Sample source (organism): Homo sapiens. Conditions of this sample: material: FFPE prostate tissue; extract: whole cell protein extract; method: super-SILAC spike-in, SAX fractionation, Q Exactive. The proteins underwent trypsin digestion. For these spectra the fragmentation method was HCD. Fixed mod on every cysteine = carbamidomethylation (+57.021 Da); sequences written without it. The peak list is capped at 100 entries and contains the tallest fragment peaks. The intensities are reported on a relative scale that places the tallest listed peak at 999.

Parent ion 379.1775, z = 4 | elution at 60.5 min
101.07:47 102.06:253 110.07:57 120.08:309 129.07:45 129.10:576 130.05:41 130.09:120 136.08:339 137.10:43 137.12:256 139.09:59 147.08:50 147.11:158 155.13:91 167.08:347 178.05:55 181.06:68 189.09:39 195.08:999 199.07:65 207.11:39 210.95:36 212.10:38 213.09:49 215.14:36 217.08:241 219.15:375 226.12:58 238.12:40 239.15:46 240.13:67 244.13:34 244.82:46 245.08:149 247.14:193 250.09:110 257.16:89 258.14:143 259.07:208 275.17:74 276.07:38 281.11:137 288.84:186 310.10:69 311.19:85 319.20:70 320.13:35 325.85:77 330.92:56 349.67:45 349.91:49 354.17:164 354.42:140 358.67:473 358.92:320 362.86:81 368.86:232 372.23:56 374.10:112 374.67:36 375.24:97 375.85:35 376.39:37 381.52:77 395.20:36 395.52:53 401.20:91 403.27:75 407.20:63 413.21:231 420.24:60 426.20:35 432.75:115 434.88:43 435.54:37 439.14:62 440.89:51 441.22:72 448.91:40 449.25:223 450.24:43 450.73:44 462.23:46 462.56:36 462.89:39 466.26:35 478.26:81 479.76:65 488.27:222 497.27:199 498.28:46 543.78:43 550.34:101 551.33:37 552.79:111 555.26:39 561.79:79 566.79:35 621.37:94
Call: EM[Oxidation]DEEDKAFKQK
Certainty: near certain
Molecular formula: C63H100N16O25S; Explained intensity: 33%; Measured neutral mass: 1512.681 Da
Peak labels: imm Q = 101.07, a1 = 102.06, imm F = 120.08, y1-H2O = 129.10, y1-NH3 = 130.09, y1 = 147.11, b2-CH4SO = 213.09, y2-H2O = 257.16, y2-NH3 = 258.14, b2-H2O = 259.07, y2 = 275.17, y7+++ = 288.84, y5++ = 311.19, b3-H2O = 374.10, prec-H2O++++ = 374.67, y6++ = 375.24, y3 = 403.27, y10+++ = 413.21, y7++ = 432.75, y8-H2O++ = 488.27, y8++ = 497.27, y4 = 550.34, y9-H2O++ = 552.79, y9++ = 561.79, y5 = 621.37